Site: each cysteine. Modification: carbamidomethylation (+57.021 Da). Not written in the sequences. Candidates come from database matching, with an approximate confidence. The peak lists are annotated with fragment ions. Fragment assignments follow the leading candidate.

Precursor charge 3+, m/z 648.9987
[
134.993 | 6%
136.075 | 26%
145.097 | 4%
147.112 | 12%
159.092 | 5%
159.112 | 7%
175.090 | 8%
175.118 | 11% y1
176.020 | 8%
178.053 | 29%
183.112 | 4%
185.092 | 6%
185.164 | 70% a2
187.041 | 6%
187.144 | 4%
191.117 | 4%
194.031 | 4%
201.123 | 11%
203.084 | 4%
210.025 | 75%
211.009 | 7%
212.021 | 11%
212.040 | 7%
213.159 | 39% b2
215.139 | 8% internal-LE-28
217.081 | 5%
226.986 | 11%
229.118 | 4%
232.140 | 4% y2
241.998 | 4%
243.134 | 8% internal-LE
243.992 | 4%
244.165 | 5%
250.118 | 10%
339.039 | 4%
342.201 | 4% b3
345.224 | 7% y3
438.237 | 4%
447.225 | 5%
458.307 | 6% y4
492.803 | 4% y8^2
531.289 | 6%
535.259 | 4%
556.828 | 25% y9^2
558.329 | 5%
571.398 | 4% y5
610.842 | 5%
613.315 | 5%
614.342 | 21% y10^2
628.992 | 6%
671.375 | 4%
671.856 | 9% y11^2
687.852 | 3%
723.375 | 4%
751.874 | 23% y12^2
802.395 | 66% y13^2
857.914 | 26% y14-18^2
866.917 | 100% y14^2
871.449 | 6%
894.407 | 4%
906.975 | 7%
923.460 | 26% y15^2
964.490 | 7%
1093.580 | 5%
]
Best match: VLETCDDQQRELILGR
Estimated probability: 0.99
Modifications: only the fixed ones
Elemental formula: C80H137N25O29S
Theoretical neutral mass: 1943.9735 Da
Intensity explained: 55%
Backbone bonds with an ion: 13 of 15
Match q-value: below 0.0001
Order not shown by the fragments: Q9-E11

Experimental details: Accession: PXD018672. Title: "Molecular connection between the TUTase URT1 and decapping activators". Species of origin: Arabidopsis thaliana. Proteolysis: trypsin.